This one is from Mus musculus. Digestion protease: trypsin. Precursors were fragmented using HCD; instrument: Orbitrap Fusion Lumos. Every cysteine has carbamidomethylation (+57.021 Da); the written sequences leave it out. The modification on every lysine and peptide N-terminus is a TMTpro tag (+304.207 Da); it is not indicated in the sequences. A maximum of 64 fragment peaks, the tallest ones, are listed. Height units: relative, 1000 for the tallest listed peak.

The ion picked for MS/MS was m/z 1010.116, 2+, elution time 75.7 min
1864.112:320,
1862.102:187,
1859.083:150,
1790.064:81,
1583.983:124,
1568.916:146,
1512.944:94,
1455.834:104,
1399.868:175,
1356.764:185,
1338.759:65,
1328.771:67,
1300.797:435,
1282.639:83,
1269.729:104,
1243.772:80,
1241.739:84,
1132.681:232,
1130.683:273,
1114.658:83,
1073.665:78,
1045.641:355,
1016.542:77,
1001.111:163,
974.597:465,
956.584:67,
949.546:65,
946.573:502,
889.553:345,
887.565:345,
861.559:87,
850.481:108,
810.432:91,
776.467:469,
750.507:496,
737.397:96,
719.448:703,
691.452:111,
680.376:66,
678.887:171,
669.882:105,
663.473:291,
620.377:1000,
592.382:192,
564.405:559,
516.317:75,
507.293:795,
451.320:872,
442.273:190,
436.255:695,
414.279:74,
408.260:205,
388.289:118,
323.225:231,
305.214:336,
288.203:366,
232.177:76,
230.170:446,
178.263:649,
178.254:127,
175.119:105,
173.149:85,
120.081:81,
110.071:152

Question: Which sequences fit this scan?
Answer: MALVGLGVSHSVLK [confident]

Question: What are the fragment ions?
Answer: 620.38 [b3], 451.32 [y1], 507.29 [b2], 719.45 [b4], 436.26 [b1], 564.41 [y2], 946.57 [b7], 750.51 [y4], 776.47 [b5], 974.60 [y6], 1300.80 [y10], 1045.64 [b8], 889.55 [b6], 887.57 [y5], 305.21 [cleaved tag], 663.47 [y3], 1130.68 [y8], 1132.68 [b9], 408.26 [a1], 592.38 [a3], 1356.76 [b11], 1399.87 [y11], 678.89 [b11(2+)], 1001.11 [parent-18(2+)], 110.07 [immonium H], 1568.92 [b13], 1583.98 [y13], 691.45 [a4], 669.88 [b11-18(2+)], 1269.73 [b10], 1455.83 [b12], 1512.94 [y12], 861.56 [a6], 1241.74 [a10], 1114.66 [b9-18], 1243.77 [y9], 1073.67 [y7], 956.58 [y6-18], 1328.77 [a11], 1338.76 [b11-18]

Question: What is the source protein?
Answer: Cytochrome b-c1 complex subunit 2, mitochondrial (Uqcrc2, Q9DB77), residues 218 to 231.

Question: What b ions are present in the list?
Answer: b1, b2, b3, b4, b5, b6, b7, b8, b9, b10, b11, b12 and b13.